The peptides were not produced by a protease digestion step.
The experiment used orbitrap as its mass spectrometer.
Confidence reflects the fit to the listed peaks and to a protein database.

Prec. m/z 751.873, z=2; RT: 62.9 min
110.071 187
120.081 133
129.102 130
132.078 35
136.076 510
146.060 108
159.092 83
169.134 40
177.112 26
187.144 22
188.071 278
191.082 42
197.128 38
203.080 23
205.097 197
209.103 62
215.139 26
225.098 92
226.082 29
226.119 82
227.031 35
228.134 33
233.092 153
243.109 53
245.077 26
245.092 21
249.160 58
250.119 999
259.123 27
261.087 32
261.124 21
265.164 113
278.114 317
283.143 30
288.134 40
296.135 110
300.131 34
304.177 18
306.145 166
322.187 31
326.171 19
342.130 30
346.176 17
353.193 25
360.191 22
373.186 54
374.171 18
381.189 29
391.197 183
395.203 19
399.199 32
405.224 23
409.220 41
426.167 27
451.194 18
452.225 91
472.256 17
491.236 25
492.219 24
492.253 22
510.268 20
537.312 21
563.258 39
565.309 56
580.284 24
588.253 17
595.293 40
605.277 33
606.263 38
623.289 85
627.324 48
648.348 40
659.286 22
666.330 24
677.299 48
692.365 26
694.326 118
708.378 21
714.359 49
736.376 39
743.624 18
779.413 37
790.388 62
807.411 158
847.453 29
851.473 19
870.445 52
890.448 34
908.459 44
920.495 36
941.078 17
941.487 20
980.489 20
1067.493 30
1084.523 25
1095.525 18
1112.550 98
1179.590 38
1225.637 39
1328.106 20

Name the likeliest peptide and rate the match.
NYINQGVSHALTW (prob. 99%)

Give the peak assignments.
mz,ion
250.119,a2
136.076,imm Y
278.114,b2
205.097,y1
110.071,imm H
391.197,b3
306.145,y2
296.135,internal-SHA
1112.550,y10
225.098,internal-SH
159.092,imm W
209.103,internal-HA
373.186,b3-H2O
243.109,internal-NQ
870.445,y8
714.359,y6
627.324,y5
409.220,internal-SHAL
288.134,y2-H2O
1225.637,y11
197.128,internal-LT-H2O
1179.590,b11-H2O
300.131,internal-NQG
228.134,internal-IN
261.087,b2-NH3
399.199,internal-NQGV
322.187,internal-HAL
1067.493,b10-NH3
381.189,internal-GVSH
215.139,internal-LT
1084.523,b10
187.144,internal-LT-CO
980.489,y9-H2O
395.203,internal-VSHA
374.171,b3-NH3
1095.525,y10-NH3
472.256,y4-H2O

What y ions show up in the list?
y1, y2, y5, y6, y8, y10 and y11.

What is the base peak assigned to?
The ion a2 accounts for m/z 250.119: the first 2 residues (NY), charge 1+, minus CO.

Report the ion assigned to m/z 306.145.
The peak at m/z 306.145 comes from y2, that is, the last 2 residues (TW), charge 1+.

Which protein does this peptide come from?
Importin-7 (IPO7, O95373), residues 327 to 339.